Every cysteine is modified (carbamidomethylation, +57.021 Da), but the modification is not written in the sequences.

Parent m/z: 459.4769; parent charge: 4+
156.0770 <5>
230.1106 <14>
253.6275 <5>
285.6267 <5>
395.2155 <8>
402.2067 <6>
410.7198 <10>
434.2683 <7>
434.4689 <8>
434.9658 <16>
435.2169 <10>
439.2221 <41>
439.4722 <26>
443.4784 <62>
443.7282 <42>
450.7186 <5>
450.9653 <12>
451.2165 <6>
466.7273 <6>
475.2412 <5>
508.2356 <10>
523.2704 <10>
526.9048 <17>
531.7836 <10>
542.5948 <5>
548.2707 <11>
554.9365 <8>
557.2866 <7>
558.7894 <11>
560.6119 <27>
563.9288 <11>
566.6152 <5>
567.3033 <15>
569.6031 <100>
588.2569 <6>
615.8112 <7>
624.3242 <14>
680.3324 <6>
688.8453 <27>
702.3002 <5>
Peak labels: 156.0770 -> y1+ +H, 230.1106 -> y3++ +M(ox)R, 588.2569 -> y4+ +E, 702.3002 -> y5+ +N, 508.2356 -> y8++ +EIA, 526.9048 -> y12+++, 569.6031 -> y13+++ +K, 410.7198 -> b6++, 475.2412 -> b7++ +E, 531.7836 -> b8++ +I, 567.3033 -> b9++ +A, 624.3242 -> b10++ +N, 688.8453 -> b11++ +E, 560.6119 -> b13+++ +M(ox)R, 395.2155 -> y3-CH4SO+, 285.6267 -> y4-H2O++, 402.2067 -> b6-NH3++, 466.7273 -> b7-NH3++, 523.2704 -> b8-NH3++, 558.7894 -> b9-NH3++, 615.8112 -> b10-NH3++, 680.3324 -> b11-NH3++, 443.4784 -> parent-CH4SO++++, 443.7282 -> parent-CH4SO++++ 13C
Sequence: KKERYDEIANEM(ox)RH
Confidence: near certain, 99%
Theoretical neutral mass: 1833.8792 Da
Intensity explained: 70%
Specificity: one end was not made by the enzyme
Residues the ladder does not order: E3-D6, M12-R13

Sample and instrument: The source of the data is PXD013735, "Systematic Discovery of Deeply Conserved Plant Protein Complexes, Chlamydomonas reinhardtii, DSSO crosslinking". The specimen is from Chlamydomonas reinhardtii. Co-fractionation and crosslinking mass spectrometry to discover conserved protein complexes in Chlamydomonas reinhardtii. A native cell extract was separated by size exclusion chromatography. Each fraction was crosslinked with DSSO and digested with trypsin or chymotrypsin, and each digest was run twice. Conditions of this sample: run type: fraction series; strain: UTEX 90; material: whole-cell native extract; treatment: DSSO crosslinking (0.5 mM, 1 hour); extract: size exclusion chromatography fraction of native extract; fraction: SEC fraction 16. The proteins were cleaved with chymotrypsin. The measurements used Orbitrap Fusion Lumos as the mass spectrometer and CID for fragmentation.